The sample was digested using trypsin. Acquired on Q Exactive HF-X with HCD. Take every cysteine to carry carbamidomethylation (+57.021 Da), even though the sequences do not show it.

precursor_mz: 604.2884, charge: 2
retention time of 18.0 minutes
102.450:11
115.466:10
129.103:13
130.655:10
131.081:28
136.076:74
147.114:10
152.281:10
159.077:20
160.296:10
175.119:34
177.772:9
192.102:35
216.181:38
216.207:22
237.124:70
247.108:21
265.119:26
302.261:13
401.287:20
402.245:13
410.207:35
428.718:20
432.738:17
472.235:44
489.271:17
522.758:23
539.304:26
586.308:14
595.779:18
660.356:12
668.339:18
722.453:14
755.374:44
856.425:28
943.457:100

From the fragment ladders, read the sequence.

Given a precursor m/z of 604.2884 and a charge of 2+, the neutral mass equals 1206.562 Da.

y series from the C-terminal end, starting value H2O + H+ (19.018):
y1 175.119: +156.101 = R
y3 402.245: +227.126 = a gap, perhaps A + R, or L/I + N, or Q + V
y4 539.304: +137.059 = H
y5 668.339: +129.035 = E
y6 755.374: +87.035 = S
y7 856.425: +101.051 = T
y8 943.457: +87.032 = S
Gap between the last y ion and the whole peptide (MH+): 264.11 = a gap, perhaps T + Y

So far the sequence reads {264.11}STSEH{227.126}R, with masses in place of the unread parts.

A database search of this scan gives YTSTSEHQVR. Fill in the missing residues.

The gap of 264.11 is YT, calculated 264.111.
The gap of 227.126 is QV, calculated 227.127.
Its calculated mass is 1206.563 Da, and the precursor gives 1206.562.

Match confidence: very high
Peak annotations: 175.119 y1 | 402.245 y3 | 539.304 y4 | 668.339 y5 | 755.374 y6 | 856.425 y7 | 428.718 y7²⁺ | 943.457 y8 | 472.235 y8²⁺ | 522.758 y9²⁺ | 265.119 b2 | 247.108 b2-H2O | 237.124 a2 | 595.779 prec-NH3²⁺ | 136.076 Imm-Y